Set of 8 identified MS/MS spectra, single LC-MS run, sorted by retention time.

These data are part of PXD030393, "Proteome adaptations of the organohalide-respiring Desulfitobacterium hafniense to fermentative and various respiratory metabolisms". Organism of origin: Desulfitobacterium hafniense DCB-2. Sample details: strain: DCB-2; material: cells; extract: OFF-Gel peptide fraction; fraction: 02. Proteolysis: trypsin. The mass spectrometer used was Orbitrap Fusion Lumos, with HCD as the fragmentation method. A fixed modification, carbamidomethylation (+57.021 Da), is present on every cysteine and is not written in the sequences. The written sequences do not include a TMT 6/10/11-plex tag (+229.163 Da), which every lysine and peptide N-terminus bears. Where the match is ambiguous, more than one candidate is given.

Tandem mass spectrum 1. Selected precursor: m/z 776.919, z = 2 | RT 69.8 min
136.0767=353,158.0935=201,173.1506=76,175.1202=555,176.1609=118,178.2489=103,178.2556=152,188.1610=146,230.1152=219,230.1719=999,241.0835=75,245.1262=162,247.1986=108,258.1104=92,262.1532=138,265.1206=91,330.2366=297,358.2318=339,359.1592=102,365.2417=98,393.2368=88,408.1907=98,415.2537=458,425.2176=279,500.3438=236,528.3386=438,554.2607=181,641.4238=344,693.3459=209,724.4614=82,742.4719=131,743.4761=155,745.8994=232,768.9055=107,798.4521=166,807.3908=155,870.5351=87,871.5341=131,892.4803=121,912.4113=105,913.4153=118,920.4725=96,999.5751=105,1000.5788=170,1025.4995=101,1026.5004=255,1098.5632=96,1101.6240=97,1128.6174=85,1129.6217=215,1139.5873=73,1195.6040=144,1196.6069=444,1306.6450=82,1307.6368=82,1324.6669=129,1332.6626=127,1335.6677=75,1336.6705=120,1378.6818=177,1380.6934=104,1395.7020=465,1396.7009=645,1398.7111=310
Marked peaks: 230.1719 -> intact tag, 175.1202 -> y1, 415.2537 -> b2, 528.3386 -> b3, 136.0767 -> immonium Y, 641.4238 -> b4, 358.2318 -> b1, 330.2366 -> a1, 425.2176 -> y3, 500.3438 -> a3, 230.1152 -> internal TQ, 158.0935 -> y1-NH3, 554.2607 -> y4, 245.1262 -> y2-NH3, 1195.6040 -> y10, 262.1532 -> y2, 742.4719 -> b5, 913.4153 -> y7+i, 912.4113 -> y7, 999.5751 -> b7, 359.1592 -> internal TQE, 1025.4995 -> y8, 408.1907 -> y3-NH3, 258.1104 -> internal QE, 870.5351 -> b6, 1128.6174 -> b8, 724.4614 -> b5-H2O
Candidates:
#1 QGILTQEEYSR (confidence 0.99)
Mods: only the fixed ones; Cleavages seen: 10 of 10; From protein: SHOCT domain-containing protein (Dhaf_1384, B8G2C2); Residues: 92-102; Taxon: Desulfitobacterium hafniense; Order taken from the database: none

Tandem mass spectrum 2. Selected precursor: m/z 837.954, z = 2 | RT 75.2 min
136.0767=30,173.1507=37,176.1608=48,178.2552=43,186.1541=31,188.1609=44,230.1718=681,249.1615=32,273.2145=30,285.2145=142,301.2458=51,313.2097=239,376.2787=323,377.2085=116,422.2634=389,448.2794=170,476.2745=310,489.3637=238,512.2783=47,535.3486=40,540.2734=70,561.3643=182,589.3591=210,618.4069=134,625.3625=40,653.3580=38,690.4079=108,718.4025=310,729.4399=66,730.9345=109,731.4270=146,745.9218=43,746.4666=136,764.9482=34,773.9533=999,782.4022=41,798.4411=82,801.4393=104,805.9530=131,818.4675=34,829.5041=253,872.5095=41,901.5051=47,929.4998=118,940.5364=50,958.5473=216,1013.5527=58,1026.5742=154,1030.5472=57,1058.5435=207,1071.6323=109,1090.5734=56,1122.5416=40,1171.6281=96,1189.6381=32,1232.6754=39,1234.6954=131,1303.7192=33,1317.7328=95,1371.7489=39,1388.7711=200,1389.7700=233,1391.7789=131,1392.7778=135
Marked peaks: 230.1718 -> intact tag, 376.2787 -> y1, 476.2745 -> b2-CH4SO, 718.4025 -> b4-CH4SO, 829.5041 -> y5-CH4SO, 489.3637 -> y2, 958.5473 -> y6-CH4SO, 589.3591 -> b3-CH4SO, 746.4666 -> y4, 618.4069 -> y3, 1234.6954 -> y8-CH4SO, 805.9530 -> prec-CH4SO^2, 377.2085 -> b1, 1071.6323 -> y7-CH4SO, 540.2734 -> b2, 729.4399 -> y4-NH3, 512.2783 -> a2, 782.4022 -> b4, 1122.5416 -> b7-CH4SO, 625.3625 -> a3, 653.3580 -> b3, 136.0767 -> immonium Y
Candidates:
#1 M[Oxidation]YIEM[Oxidation]QELK (confidence 0.90)
Mods: oxidation on M1 and oxidation on M5; Cleavages seen: 8 of 8; From protein: Uncharacterized protein (Dhaf_4448, B8FVQ1); Residues: 12-20; Taxon: Desulfitobacterium hafniense; Order taken from the database: none

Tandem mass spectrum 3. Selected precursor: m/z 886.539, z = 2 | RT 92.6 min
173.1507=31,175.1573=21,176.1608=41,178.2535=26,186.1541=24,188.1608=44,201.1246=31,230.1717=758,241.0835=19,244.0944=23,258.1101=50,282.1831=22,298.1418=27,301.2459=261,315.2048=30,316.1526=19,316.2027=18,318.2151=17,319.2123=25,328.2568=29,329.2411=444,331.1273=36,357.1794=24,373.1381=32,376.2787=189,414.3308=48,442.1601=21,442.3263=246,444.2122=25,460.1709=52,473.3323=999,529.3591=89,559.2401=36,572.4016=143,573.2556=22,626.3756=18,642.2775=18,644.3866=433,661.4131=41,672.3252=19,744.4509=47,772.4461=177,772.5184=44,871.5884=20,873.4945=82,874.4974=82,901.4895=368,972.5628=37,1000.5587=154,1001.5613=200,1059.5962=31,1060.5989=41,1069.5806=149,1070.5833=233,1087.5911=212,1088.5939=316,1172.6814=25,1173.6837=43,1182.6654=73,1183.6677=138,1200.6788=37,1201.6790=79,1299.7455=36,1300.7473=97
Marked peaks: 473.3323 -> y2, 230.1717 -> intact tag, 329.2411 -> b1, 644.3866 -> b4, 901.4895 -> b6, 301.2459 -> a1, 442.3263 -> b2, 1087.5911 -> b8, 376.2787 -> y1, 772.4461 -> b5, 1000.5587 -> b7, 1069.5806 -> b8-H2O, 572.4016 -> y3, 529.3591 -> b3, 874.4974 -> a6+i, 873.4945 -> a6, 1182.6654 -> b9-H2O, 460.1709 -> internal SDQE, 258.1101 -> internal QE, 414.3308 -> a2, 744.4509 -> a5, 772.5184 -> y5, 1060.5989 -> a8+i, 972.5628 -> a7, 1200.6788 -> b9, 331.1273 -> internal SDQ, 1299.7455 -> b10, 373.1381 -> internal DQE, 201.1246 -> internal IS, 1059.5962 -> a8, 298.1418 -> internal ISD-H2O, 1172.6814 -> a9, 444.2122 -> internal ISDQ, 357.1794 -> internal QEV, 244.0944 -> internal DQ, 871.5884 -> y6, 316.1526 -> internal ISD, 626.3756 -> b4-H2O
Candidates:
#1 VISDQEVSIVPK (confidence 0.99)
Mods: only the fixed ones; Cleavages seen: 11 of 11; From protein: Efflux transporter, RND family, MFP subunit (Dhaf_4521, B8FWM4); Residues: 60-71; Taxon: Desulfitobacterium hafniense; Order taken from the database: none

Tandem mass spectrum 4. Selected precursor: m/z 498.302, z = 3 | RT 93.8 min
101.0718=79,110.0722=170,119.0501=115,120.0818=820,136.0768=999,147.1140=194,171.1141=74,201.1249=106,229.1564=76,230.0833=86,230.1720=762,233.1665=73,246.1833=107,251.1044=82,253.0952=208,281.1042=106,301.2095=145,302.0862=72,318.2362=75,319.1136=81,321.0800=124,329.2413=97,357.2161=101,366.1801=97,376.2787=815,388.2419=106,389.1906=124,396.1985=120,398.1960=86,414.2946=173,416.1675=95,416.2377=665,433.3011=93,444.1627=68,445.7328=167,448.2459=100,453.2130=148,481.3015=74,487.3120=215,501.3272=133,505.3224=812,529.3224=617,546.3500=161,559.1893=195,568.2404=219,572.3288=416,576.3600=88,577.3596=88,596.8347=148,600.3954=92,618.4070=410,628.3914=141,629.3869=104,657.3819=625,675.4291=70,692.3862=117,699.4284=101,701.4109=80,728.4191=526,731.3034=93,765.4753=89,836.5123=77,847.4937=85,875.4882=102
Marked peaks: 120.0818 -> immonium F, 376.2787 -> y1, 505.3224 -> y2, 230.1720 -> intact tag, 416.2377 -> b2, 657.3819 -> b4, 529.3224 -> b3, 728.4191 -> b5, 618.4070 -> y3, 487.3120 -> y2-H2O, 501.3272 -> a3, 388.2419 -> a2, 629.3869 -> a4, 875.4882 -> b6, 600.3954 -> y3-H2O, 765.4753 -> y4, 847.4937 -> a6, 101.0718 -> immonium Q, 836.5123 -> y5
Candidates:
#1 GEIQAFIEK (confidence 0.99)
Mods: only the fixed ones; Cleavages seen: 7 of 8; From protein: YgjP-like metallopeptidase domain-containing protein (Dhaf_0373, B8G1R7); Residues: 45-53; Taxon: Desulfitobacterium hafniense; Order taken from the database: G1-E2

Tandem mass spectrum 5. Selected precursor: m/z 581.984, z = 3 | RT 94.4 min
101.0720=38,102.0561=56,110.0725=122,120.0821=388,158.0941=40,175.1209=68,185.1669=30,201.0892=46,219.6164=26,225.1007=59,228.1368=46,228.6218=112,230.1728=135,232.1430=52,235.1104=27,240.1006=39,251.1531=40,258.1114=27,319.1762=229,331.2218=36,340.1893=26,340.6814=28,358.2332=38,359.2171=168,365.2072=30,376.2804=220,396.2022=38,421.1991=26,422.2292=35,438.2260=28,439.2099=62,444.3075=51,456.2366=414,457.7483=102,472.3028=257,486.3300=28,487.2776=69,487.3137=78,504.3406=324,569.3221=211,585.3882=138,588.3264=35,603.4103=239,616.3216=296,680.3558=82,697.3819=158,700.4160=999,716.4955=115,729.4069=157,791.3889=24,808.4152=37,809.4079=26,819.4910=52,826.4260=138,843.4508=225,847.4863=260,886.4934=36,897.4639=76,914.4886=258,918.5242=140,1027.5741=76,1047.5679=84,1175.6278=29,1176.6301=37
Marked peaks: 700.4160 -> b4, 456.2366 -> y4, 120.0821 -> immonium F, 847.4863 -> b5, 472.3028 -> b2, 319.1762 -> y3, 569.3221 -> y5, 359.2171 -> b1, 697.3819 -> y6, 918.5242 -> b6, 585.3882 -> b3, 826.4260 -> y7, 230.1728 -> intact tag, 110.0725 -> immonium H, 228.6218 -> y4^2, 1047.5679 -> b7, 680.3558 -> y6-NH3, 897.4639 -> y8, 175.1209 -> y1, 439.2099 -> y4-NH3, 225.1007 -> internal HS, 102.0561 -> immonium E, 232.1430 -> y2, 819.4910 -> a5, 444.3075 -> a2, 201.0892 -> internal AE, 251.1531 -> internal IH, 158.0941 -> y1-NH3, 240.1006 -> internal EQ-H2O, 101.0720 -> immonium Q, 808.4152 -> y7-H2O, 1176.6301 -> b8+i, 331.2218 -> a1, 1175.6278 -> b8, 340.6814 -> y6-NH3^2, 438.2260 -> y4-H2O, 258.1114 -> internal EQ, 340.1893 -> y6-H2O^2, 219.6164 -> y4-H2O^2
Candidates:
#1 EILDFAEQIHSGR (confidence 0.99)
Mods: only the fixed ones; Cleavages seen: 12 of 12; From protein: Glucose-6-phosphate isomerase (pgi, B8G1G1); Residues: 93-105; Taxon: Desulfitobacterium hafniense; Order taken from the database: none
Another precursor seems to contribute: QEEINALLVQK, charge 3, m/z 581.69; its peaks: 376.2804 -> y1, 487.2776 -> b2, 504.3406 -> y2, 603.4103 -> y3, 616.3216 -> b3, 716.4955 -> y4, 729.4069 -> b4, 843.4508 -> b5, 914.4886 -> b6, 1027.5741 -> b7

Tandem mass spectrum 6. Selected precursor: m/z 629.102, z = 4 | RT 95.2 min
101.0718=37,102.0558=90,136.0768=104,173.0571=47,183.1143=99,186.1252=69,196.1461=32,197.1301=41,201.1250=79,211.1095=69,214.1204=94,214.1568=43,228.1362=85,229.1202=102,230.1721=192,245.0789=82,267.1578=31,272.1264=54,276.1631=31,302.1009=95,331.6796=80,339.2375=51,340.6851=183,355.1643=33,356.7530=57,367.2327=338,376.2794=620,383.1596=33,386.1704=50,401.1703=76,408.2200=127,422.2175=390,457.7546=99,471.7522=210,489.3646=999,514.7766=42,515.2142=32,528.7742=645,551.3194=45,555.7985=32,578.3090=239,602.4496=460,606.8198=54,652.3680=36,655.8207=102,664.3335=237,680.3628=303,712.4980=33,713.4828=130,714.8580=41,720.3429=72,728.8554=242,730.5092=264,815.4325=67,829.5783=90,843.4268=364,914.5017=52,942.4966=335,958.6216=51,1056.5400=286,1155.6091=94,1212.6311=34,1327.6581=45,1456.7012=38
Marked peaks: 489.3646 -> y2, 528.7742 -> b7^2, 376.2794 -> y1, 602.4496 -> y3, 422.2175 -> b5^2, 843.4268 -> b5, 367.2327 -> b1, 942.4966 -> b6, 680.3628 -> b4, 1056.5400 -> b7, 730.5092 -> y4, 728.8554 -> b11^2, 578.3090 -> b8^2, 664.3335 -> b10^2, 471.7522 -> b6^2, 230.1721 -> intact tag, 340.6851 -> b4^2, 713.4828 -> y4-NH3, 136.0768 -> immonium Y, 655.8207 -> b10-NH3^2, 229.1202 -> internal EV, 302.1009 -> internal GDE, 214.1204 -> internal VN, 1155.6091 -> b8, 829.5783 -> y5, 102.0558 -> immonium E, 228.1362 -> internal VQ, 245.0789 -> internal DE, 331.6796 -> b4-H2O^2, 201.1250 -> internal EV-CO, 401.1703 -> internal VGDE, 720.3429 -> b11-NH3^2, 211.1095 -> internal EV-H2O, 186.1252 -> internal VN-CO, 815.4325 -> a5, 606.8198 -> b9^2, 272.1264 -> internal VGD, 914.5017 -> a6, 958.6216 -> y6, 339.2375 -> a1, 386.1704 -> internal NVGD, 173.0571 -> internal GD, 1327.6581 -> b10, 551.3194 -> b3, 1456.7012 -> b11, 101.0718 -> immonium Q, 652.3680 -> a4, 1212.6311 -> b9, 712.4980 -> y4-H2O, 276.1631 -> b3^2, 267.1578 -> b3-H2O^2
Candidates:
#1 HPSEYVNVGDEVEVQILK (confidence 0.99)
Mods: only the fixed ones; Cleavages seen: 16 of 17; From protein: 4-hydroxy-3-methylbut-2-enyl diphosphate reductase (ispH, B8G2Q3); Residues: 509-526; Taxon: Desulfitobacterium hafniense; Order taken from the database: P2-S3

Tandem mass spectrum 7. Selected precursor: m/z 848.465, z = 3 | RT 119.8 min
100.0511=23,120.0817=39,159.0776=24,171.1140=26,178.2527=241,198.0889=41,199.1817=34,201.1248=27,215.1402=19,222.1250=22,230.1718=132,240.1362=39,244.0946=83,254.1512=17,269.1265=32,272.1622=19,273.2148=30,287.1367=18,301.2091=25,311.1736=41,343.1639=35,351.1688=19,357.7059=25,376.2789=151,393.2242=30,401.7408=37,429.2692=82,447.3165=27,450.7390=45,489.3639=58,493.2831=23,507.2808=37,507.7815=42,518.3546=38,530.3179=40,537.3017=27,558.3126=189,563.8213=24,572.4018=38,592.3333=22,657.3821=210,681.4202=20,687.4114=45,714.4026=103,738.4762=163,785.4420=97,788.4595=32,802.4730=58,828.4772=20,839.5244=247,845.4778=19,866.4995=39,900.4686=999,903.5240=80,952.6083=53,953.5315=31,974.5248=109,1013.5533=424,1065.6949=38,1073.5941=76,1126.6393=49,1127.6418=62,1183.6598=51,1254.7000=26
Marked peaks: 376.2789 -> y1, 230.1718 -> intact tag, 974.5248 -> b7, 1073.5941 -> b8, 687.4114 -> b4, 120.0817 -> immonium F, 866.4995 -> y7, 518.3546 -> y3, 788.4595 -> b5, 953.5315 -> y8, 447.3165 -> y2, 681.4202 -> y4, 845.4778 -> b6
Candidates:
#1 ICLATGEVFADALSGGAYAAK (confidence 0.90)
Mods: only the fixed ones; Cleavages seen: 11 of 20; From protein: Ig domain protein group 2 domain protein (Dhaf_1849, B8FQK0); Residues: 290-310; Taxon: Desulfitobacterium hafniense; Order taken from the database: I1-A4, F9-L13, G15-A17

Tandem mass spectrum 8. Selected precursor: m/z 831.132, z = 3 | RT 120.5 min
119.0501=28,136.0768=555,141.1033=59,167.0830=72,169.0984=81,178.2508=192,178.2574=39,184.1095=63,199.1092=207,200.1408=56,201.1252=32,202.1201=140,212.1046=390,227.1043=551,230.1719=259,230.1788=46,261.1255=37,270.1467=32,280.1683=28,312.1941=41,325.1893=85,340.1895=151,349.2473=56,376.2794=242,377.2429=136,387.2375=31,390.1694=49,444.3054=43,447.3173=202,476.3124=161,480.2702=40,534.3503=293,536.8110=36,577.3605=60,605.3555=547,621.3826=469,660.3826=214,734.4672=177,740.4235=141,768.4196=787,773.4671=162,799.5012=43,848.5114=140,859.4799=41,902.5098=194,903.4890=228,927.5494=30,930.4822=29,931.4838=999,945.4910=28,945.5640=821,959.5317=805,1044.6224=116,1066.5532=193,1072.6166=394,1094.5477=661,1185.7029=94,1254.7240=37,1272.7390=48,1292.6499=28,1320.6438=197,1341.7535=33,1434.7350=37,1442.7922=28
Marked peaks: 931.4838 -> b5, 945.5640 -> y7, 768.4196 -> b4, 1094.5477 -> b6, 136.0768 -> immonium Y, 227.1043 -> internal PE, 605.3555 -> b3, 621.3826 -> y4, 212.1046 -> internal PN, 534.3503 -> y3, 230.1719 -> intact tag, 376.2794 -> y1, 903.4890 -> a5, 199.1092 -> internal PE-CO, 447.3173 -> y2, 1320.6438 -> b8, 1066.5532 -> a6, 734.4672 -> y5, 476.3124 -> b2, 340.1895 -> internal PEL, 740.4235 -> a4, 848.5114 -> y6, 377.2429 -> b1, 325.1893 -> internal LPN, 184.1095 -> internal PN-CO, 577.3605 -> a3, 349.2473 -> a1, 390.1694 -> internal YPE, 261.1255 -> internal YP, 201.1252 -> internal LS, 927.5494 -> y7-H2O, 1292.6499 -> a8
Candidates:
#1 FVEYYYPELLPNLSSAK (confidence 0.99)
Mods: only the fixed ones; Cleavages seen: 14 of 16; From protein: Hydrogenase, Fe-only (Dhaf_4621, B8FXM1); Residues: 233-249; Taxon: Desulfitobacterium hafniense; Order taken from the database: P7-E8